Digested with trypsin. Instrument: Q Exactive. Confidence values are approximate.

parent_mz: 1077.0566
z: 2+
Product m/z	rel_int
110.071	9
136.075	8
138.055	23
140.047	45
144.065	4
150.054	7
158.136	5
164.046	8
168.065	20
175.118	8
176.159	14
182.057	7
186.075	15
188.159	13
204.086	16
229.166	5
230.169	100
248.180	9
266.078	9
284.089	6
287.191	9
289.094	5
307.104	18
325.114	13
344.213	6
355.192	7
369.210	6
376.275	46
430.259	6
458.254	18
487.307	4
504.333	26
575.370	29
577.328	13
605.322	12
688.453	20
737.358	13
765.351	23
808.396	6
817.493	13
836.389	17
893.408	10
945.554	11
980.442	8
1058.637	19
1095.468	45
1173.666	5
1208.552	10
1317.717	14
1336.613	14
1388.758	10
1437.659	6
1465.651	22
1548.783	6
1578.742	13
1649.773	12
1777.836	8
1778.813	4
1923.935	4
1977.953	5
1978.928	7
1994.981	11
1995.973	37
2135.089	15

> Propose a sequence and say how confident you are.
[TMT6plex]-GGNFC[Carbamidomethyl]AGSDLQELAQK[TMT6plex], 99%

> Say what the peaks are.
cleaved tag = 230.169, b1 = 287.191, internal C[Carbamidomethyl]AG = 289.094, b2 = 344.213, y1 = 376.275, a3 = 430.259, b3 = 458.254, y2-17 = 487.307, y2 = 504.333, y3 = 575.370, a4 = 577.328, b4 = 605.322, y4 = 688.453, a5 = 737.358, b5 = 765.351, a6 = 808.396, y5 = 817.493, b6 = 836.389, b7 = 893.408, y6 = 945.554, b8 = 980.442, y7 = 1058.637, b9 = 1095.468, y8 = 1173.666, b10 = 1208.552, y10 = 1317.717, b11 = 1336.613, y11 = 1388.758, a12 = 1437.659, b12 = 1465.651, y12 = 1548.783, b13 = 1578.742, b14 = 1649.773, b15 = 1777.836